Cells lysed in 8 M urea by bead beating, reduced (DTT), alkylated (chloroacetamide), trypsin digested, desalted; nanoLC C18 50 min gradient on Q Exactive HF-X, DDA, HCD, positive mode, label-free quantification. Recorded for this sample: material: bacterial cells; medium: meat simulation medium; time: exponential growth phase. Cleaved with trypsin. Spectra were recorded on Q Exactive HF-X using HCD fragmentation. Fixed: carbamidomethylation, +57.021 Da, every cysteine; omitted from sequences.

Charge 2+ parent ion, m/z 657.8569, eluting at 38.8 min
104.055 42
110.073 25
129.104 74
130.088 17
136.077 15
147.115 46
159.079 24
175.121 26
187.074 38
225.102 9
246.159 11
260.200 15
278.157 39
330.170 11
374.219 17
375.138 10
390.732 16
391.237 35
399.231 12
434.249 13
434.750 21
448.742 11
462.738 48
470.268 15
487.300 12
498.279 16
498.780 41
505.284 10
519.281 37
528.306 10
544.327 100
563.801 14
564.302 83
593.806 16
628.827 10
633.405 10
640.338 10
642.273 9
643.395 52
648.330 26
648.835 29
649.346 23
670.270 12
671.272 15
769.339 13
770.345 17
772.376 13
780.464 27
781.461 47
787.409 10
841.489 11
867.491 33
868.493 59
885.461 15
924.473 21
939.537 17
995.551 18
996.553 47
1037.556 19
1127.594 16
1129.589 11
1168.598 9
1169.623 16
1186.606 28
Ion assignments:
* 147.115 = y1 +K
* 278.157 = y2 +M
* 528.306 = y4 +HL
* 772.376 = y6 +DE
* 885.461 = y7 +I
* 1129.589 = y9 +PF
* 1186.606 = y10 +G
* 593.806 = y10 2+
* 787.409 = b7
* 924.473 = b8 +H
* 462.738 = b8 2+
* 1037.556 = b9 +L
* 519.281 = b9 2+
* 1168.598 = b10 +M
* 129.104 = y1-H2O
* 130.088 = y1-NH3
* 374.219 = y3-NH3
* 649.346 = prec-NH3 2+
* 104.055 = M immonium
* 110.073 = H immonium
Proposed sequence: KGPFIDEHLMK
Est. probability: 99%
PTMs: none; Chemical formula: C60H95N15O16S; Mass error: +14.5 ppm; Explained intensity: 33%; Cleavages seen: 8 of 10; Measured neutral mass: 1313.699 Da